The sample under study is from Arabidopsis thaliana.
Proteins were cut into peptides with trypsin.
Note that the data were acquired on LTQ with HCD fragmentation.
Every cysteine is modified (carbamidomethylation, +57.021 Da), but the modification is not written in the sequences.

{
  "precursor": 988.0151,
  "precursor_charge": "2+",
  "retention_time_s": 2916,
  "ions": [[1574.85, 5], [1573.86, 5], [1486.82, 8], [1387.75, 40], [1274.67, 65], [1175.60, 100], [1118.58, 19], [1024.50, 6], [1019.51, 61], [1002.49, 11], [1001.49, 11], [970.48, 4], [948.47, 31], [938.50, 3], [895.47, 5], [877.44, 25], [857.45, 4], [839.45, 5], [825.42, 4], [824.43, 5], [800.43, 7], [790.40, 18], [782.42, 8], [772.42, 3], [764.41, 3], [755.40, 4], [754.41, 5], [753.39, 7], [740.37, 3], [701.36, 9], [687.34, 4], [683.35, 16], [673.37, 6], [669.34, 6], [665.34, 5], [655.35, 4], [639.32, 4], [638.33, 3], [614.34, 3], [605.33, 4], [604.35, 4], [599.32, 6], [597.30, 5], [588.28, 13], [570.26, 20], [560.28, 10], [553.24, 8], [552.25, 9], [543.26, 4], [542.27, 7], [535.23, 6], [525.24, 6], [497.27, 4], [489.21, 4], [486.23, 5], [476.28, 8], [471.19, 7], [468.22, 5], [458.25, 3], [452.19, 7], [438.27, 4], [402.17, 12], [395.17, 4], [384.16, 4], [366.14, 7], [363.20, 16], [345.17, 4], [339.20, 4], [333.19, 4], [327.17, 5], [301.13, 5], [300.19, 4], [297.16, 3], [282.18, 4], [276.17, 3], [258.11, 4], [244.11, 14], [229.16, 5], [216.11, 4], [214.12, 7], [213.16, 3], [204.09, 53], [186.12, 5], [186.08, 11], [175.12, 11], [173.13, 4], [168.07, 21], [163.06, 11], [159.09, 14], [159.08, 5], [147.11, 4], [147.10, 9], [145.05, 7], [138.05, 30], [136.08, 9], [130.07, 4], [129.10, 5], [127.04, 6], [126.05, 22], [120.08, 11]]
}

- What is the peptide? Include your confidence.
  GWGTSVIVGVAASGQEISTR
How sure: firm

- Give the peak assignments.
  159.08 (int(GT)) | 159.09 (imm(W)) | 175.12 (y1) | 213.16 (int(VI)) | 216.11 (a2) | 244.11 (b2) | 258.11 (int(QE)) | 276.17 (y2) | 282.18 (int(SVI-18)) | 300.19 (int(SVI)) | 301.13 (b3) | 363.20 (y3) | 402.17 (b4) | 476.28 (y4) | 489.21 (b5) | 560.28 (a6) | 570.26 (b6-18) | 588.28 (b6) | 605.33 (y5) | 683.35 (b7-18) | 701.36 (b7) | 782.42 (b8-18) | 790.40 (y7) | 800.43 (b8) | 839.45 (b9-18) | 857.45 (b9) | 877.44 (y8) | 948.47 (y9) | 1001.49 (y10-18) | 1002.49 (y10-17) | 1019.51 (y10) | 1118.58 (y11) | 1175.60 (y12) | 1274.67 (y13) | 1387.75 (y14) | 1486.82 (y15) | 1573.86 (y16) | 1574.85 (y16 isotope)

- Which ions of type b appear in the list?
  b2, b3, b4, b5, b6, b7, b8 and b9.

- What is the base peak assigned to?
  At m/z 1175.60 the ion is y12, which denotes the last 12 residues (GVAASGQEISTR), charge 1+.

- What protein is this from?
  Alcohol dehydrogenase class-3 (ADH2, Q96533), residues 288 to 307; number of other genes with the same peptide: 3.

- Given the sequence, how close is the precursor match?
  We calculate m/z 988.0158, so the error is -0.7 ppm.